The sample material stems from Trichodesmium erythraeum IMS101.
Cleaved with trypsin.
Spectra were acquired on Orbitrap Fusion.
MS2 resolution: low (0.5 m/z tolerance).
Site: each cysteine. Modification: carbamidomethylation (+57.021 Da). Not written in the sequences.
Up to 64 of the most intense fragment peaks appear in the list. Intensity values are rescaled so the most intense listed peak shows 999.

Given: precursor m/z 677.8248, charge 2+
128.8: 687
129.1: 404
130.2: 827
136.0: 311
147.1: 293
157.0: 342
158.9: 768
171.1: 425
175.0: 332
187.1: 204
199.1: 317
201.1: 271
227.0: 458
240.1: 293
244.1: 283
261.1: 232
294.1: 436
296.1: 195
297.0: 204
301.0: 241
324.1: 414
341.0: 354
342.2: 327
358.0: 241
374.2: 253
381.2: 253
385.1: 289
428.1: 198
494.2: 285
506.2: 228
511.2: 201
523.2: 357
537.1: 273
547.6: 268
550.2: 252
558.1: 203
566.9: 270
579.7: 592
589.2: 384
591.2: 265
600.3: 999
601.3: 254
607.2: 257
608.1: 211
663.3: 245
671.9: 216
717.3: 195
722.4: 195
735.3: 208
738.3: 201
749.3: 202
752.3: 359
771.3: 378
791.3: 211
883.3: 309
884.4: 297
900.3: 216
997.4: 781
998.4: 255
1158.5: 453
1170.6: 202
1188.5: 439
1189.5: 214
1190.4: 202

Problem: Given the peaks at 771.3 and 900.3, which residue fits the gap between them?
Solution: Gap of 129.0 observed, consistent with residue mass 129.0 for glutamate (E).

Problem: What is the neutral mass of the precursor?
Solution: 1353.635 Da, from (m/z − 1.00728) × 2.

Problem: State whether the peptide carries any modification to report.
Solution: No, none to report.

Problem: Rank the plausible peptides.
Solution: WGNPEFTNYVK (almost certain, 99%)

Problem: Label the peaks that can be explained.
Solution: y1-H2O at 129.1; imm(Y) at 136.0; y1 at 147.1; b2 at 244.1; b3-NH3 at 341.0; b3 at 358.0; y4-NH3 at 506.2; y4 at 523.2; y5-NH3 at 607.2; y6 at 771.3; y7 at 900.3; y8 at 997.4; y8 M+1 at 998.4

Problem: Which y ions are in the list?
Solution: y1, y4, y6, y7 and y8.

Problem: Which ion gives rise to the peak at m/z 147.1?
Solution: That's y1 at m/z 147.1, in other words the last residue (K), charge 1+.